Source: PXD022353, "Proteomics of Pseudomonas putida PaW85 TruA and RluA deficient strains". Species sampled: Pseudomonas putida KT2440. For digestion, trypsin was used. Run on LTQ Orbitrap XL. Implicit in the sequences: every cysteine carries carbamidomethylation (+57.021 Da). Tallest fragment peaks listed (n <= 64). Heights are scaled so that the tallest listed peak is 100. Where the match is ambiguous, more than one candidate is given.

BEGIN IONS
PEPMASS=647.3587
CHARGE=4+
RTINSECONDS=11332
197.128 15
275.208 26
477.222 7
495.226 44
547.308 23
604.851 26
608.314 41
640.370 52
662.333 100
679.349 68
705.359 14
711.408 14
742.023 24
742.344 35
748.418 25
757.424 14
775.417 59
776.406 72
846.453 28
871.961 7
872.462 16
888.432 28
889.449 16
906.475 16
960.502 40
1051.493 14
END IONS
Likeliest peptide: AKGSLKVPADIQAFSLNALDVEATK
P(correct): 90%
Modifications: none
Share of listed intensity explained: 46%
Bonds covered: 9 of 24
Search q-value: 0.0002
From protein: Saccharopine dehydrogenase (PP_2928, Q88IS1)
Position in protein: 50-74
Organism: Pseudomonas putida
Neutral mass: 2585.406 Da
Stretches of unproven order: A1-S4, L5-Q12, F14-S15, V21-K25
Annotation:
y5: 547.308
y6: 662.333
y7: 775.417
y8: 846.453
y9: 960.502
y21^3: 748.418
b12^2: 604.851
b13^2: 640.370
b15^2: 757.424
internal VP: 197.128